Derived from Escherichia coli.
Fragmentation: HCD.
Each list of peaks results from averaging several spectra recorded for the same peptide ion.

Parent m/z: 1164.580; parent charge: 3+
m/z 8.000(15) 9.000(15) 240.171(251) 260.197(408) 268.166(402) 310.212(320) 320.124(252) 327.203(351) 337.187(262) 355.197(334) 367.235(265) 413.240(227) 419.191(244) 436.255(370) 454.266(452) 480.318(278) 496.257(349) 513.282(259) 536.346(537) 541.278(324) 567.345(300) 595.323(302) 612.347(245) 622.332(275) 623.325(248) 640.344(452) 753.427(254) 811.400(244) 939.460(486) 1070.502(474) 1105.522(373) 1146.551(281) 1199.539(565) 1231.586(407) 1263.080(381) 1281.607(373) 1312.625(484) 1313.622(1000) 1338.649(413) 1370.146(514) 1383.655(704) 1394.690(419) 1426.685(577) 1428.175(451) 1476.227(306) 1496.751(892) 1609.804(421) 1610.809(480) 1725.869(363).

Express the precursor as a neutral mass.
Result 3490.718 Da; calc: (m/z − 1.00728) × 3.

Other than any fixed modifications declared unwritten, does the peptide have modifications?
Yes, the following: oxidation on M15 and carbamidomethylation on C26.

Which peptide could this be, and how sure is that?
WSGPIVLLTSLDSDM[Oxidation]NHILALEMGAC[Carbamidomethyl]DYILK (almost certain, 98%)

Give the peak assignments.
260.197	y2
268.166	GPI internal
310.212	PIV internal
355.197	SGPI internal
367.235	GPIV internal
513.282	a5
536.346	y4
541.278	b5
612.347	a6
622.332	b6-H2O
640.344	b6
753.427	b7
811.400	y6
939.460	y8
1070.502	y9
1105.522	y19 2+
1199.539	y10
1263.080	y22 2+
1281.607	y23-CH4SO 2+
1312.625	y11
1313.622	y23 2+
1370.146	y24 2+
1383.655	y12
1394.690	y25-CH4SO 2+
1426.685	y25 2+
1476.227	y26 2+
1496.751	y13
1609.804	y14
1610.809	y14 isotope

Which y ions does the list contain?
y2, y4, y6, y8, y9, y10, y11, y12, y13, y14, y19, y22, y23, y24, y25 and y26.

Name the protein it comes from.
Transcriptional regulatory protein RstA (rstA, P52108), residues 71 to 101.

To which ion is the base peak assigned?
The signal at m/z 1313.622 is annotated y23 2+: the last 23 residues (TSLDSDMNHILALEMGACDYILK), charge 2+.

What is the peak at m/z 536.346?
The ion y4 gives the peak at m/z 536.346; it corresponds to the last 4 residues (YILK), charge 1+.